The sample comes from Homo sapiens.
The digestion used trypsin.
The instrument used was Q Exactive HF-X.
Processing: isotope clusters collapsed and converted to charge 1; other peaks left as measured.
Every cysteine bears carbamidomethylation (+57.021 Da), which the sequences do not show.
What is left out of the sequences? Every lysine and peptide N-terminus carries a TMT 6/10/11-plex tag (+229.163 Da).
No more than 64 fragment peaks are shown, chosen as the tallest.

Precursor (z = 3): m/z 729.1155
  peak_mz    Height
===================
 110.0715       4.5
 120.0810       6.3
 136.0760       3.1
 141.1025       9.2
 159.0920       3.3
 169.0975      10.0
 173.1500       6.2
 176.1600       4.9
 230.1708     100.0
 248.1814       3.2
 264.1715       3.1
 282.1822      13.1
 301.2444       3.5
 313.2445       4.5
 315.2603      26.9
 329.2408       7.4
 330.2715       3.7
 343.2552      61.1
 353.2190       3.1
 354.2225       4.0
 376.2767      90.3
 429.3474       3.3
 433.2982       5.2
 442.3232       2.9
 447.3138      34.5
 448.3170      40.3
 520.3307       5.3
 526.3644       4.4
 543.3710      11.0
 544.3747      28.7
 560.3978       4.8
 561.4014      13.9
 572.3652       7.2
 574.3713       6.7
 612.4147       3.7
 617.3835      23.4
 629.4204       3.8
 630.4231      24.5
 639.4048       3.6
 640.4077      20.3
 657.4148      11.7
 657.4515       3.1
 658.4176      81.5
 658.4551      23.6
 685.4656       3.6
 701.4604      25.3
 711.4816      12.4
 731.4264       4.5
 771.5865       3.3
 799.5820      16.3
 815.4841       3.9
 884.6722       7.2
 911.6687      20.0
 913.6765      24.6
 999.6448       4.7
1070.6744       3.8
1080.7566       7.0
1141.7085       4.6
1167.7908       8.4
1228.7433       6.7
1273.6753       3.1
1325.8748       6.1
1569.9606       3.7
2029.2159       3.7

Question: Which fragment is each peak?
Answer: 159.0920 -> imm(W); 230.1708 -> intact tag; 282.1822 -> internal IPA; 301.2444 -> a1; 329.2408 -> b1; 376.2767 -> y1; 433.2982 -> y2; 442.3232 -> b2; 520.3307 -> y3; 617.3835 -> y4; 731.4264 -> y5; 771.5865 -> a3; 799.5820 -> b3; 1080.7566 -> b6; 1167.7908 -> b7; 1273.6753 -> y10

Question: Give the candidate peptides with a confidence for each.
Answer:
* VLKIPASWTNPSGK (near certain, 99%)

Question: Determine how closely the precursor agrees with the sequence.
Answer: Error +0.3 ppm vs. calculated m/z 729.1152.

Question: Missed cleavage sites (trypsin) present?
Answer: 1, after K3.

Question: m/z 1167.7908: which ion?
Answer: The ion at m/z 1167.7908 is b7, corresponding to the first 7 residues (VLKIPAS), charge 1+.